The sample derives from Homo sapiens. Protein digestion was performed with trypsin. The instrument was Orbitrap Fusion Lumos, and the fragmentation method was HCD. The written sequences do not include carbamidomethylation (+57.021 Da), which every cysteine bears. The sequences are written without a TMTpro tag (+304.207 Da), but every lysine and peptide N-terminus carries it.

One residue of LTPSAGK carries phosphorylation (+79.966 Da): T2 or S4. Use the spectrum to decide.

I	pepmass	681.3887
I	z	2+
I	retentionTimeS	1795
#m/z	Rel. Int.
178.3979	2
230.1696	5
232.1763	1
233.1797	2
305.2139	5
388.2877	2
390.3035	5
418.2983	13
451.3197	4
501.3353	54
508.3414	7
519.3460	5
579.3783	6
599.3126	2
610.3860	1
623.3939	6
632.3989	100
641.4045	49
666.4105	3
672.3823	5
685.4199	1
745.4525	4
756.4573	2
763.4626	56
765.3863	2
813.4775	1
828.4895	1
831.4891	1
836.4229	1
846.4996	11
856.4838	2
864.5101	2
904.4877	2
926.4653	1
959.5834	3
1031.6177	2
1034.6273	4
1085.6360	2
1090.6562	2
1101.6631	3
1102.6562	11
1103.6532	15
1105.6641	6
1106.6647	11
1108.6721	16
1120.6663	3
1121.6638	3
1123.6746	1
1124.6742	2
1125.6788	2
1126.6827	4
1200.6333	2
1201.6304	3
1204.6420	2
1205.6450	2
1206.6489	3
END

The ion evidence from b2 at 599.3126, y4 at 666.4105 and y5 at 763.4626 matches a modified T2 and not a modification on S4. Localized to T2: LT[+79.9663]PSAGK.

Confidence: 0.99
Peak identities: {"451.3197": "y1", "508.3414": "y2", "579.3783": "y3", "666.4105": "y4", "763.4626": "y5", "418.2983": "b1", "599.3126": "b2", "745.4525": "y5-H2O", "846.4996": "y6-H3PO4", "926.4653": "y6-H2O", "501.3353": "b2-H3PO4", "685.4199": "b4-H3PO4", "765.3863": "b4-H2O", "756.4573": "b5-H3PO4", "836.4229": "b5-H2O", "813.4775": "b6-H3PO4", "390.3035": "a1", "632.3989": "parent-H3PO4^2", "672.3823": "parent-H2O^2", "305.2139": "cleaved tag"}